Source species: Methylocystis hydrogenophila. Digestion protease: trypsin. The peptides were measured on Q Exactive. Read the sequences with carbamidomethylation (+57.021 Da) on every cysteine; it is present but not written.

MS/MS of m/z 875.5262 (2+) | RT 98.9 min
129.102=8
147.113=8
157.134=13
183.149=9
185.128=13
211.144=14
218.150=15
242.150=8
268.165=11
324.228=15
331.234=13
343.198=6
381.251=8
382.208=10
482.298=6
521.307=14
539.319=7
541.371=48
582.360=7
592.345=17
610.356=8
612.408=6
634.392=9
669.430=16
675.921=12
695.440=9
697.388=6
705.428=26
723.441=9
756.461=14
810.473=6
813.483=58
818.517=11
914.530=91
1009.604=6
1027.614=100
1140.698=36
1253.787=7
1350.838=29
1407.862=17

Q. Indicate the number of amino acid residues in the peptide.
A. A total of 19 residues.

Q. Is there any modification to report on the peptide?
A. No, nothing to report.

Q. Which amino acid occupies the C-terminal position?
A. K, lysine.

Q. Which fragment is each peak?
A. 129.10: y1-H2O+ | 147.11: y1+ | 157.13: a2+ | 183.15: PL-CO internal | 185.13: b2+ | 211.14: PL internal | 218.15: y2+ | 242.15: b3+ | 268.17: GPL internal | 324.23: PLL internal | 331.23: y3+ | 343.20: b4+ | 381.25: GPLL internal | 382.21: b5-H2O+ | 541.37: y5+ | 582.36: a7+ | 592.35: b7-H2O+ | 610.36: b7+ | 612.41: y6+ | 669.43: y7+ | 675.92: y14++ | 695.44: a8+ | 705.43: b8-H2O+ | 723.44: b8+ | 756.46: y8+ | 813.48: y9+ | 818.52: b9-H2O+ | 914.53: y10+ | 1009.60: y11-H2O+ | 1027.61: y11+ | 1140.70: y12+ | 1253.79: y13+ | 1350.84: y14+ | 1407.86: y15+

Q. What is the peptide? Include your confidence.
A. ALGTGPLLLTGSGAPLLAK
Reliability: 0.99

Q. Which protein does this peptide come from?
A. tRNA (Adenosine(37)-N6)-threonylcarbamoyltransferase complex dimerization subunit type 1 TsaB (tsaB, A0ABX6EFV8, Methylocystis rosea), residues 151 to 169.

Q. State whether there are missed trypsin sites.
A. Zero missed sites.

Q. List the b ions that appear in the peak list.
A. b2, b3, b4, b7 and b8.

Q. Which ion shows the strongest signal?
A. The signal at m/z 1027.614 corresponds to y11+, namely the last 11 residues (LTGSGAPLLAK), charge 1+.